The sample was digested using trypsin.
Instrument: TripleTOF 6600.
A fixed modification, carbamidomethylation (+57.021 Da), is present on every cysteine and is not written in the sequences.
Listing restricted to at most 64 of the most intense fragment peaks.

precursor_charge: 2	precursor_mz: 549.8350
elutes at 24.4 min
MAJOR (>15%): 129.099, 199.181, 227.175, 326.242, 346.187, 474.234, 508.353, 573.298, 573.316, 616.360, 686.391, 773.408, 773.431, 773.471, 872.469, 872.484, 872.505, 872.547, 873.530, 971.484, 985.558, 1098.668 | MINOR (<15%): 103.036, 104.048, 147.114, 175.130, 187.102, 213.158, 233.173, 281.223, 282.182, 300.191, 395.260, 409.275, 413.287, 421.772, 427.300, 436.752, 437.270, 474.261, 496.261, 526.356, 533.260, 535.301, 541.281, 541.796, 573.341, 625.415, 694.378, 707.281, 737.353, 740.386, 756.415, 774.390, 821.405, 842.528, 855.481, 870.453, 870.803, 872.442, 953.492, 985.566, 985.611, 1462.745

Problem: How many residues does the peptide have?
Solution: It has 10 residues.

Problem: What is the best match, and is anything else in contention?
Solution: ILVSLVQGNR
Confidence in the match: confident

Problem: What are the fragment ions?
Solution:
mz,ion
346.187,y3 +GNR
474.234,y4 +Q
573.316,y5 +V
686.391,y6 +L
773.431,y7 +S
872.505,y8 +V
436.752,y8(2+)
985.566,y9 +L
227.175,b2 +IL
326.242,b3 +V
526.356,b5 +SL
756.415,y7-NH3
855.481,y8-NH3
395.260,b4-H2O
508.353,b5-H2O
199.181,a2
1098.668,prec
213.158,int LV
282.182,int LVS-H2O
300.191,int LVS

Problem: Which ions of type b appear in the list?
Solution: b2, b3 and b5.